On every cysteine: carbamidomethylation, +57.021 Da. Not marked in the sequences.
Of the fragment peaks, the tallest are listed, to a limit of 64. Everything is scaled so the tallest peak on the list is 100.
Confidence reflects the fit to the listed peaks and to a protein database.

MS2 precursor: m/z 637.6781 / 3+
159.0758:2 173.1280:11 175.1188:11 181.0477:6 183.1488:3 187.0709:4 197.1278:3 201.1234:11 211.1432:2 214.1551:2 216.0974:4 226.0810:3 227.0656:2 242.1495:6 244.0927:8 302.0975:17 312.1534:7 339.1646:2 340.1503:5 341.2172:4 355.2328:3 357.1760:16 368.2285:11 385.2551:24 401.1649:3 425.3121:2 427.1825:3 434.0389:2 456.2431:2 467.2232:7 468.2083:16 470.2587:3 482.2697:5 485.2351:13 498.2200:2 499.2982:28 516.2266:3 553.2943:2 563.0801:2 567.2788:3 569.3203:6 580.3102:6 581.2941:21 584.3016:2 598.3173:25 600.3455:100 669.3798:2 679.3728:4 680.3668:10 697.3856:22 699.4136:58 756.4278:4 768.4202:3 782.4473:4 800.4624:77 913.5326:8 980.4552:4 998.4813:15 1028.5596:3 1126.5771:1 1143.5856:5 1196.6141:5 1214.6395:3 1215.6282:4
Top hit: QDIQLVADDLTVTNPIR (99%)
Precursor mass error: +0.8 ppm
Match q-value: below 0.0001
From protein: Enolase (SMACR_00379, A0A8S8ZQ61)
Location: 315-331
Protein's organism: Sordaria macrospora
Neutral mass: 1910.012 Da
Residues the ladder does not order: Q1-D2, P15-I16
Fragment matches: 159.08 AD-CO internal, 173.13 TV-CO internal, 175.12 y1, 183.15 PI-CO internal, 187.07 AD internal, 201.12 TV internal, 211.14 PI internal, 214.16 IQ-CO internal, 216.10 a2, 226.08 b2-H2O, 227.07 b2-NH3, 242.15 IQ internal, 244.09 b2, 302.10 ADD internal, 339.16 b3-H2O, 340.15 b3-NH3, 341.22 QLV internal, 355.23 IQL internal, 357.18 b3, 368.23 y3-NH3, 385.26 y3, 401.16 VADD internal, 467.22 b4-H2O, 468.21 b4-NH3, 470.26 DIQL internal, 482.27 y4-NH3, 485.24 b4, 499.30 y4, 580.31 b5-H2O, 581.29 b5-NH3, 598.32 b5, 600.35 y5, 679.37 b6-H2O, 680.37 b6-NH3, 697.39 b6, 699.41 y6, 768.42 b7, 782.45 y7-H2O, 800.46 y7, 998.48 b9, 1126.58 y10-NH3, 1196.61 y11-H2O, 1214.64 y11

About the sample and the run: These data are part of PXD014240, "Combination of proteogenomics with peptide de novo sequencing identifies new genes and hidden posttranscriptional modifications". The sample under study is from Sordaria macrospora. Peptides were produced with trypsin as the protease.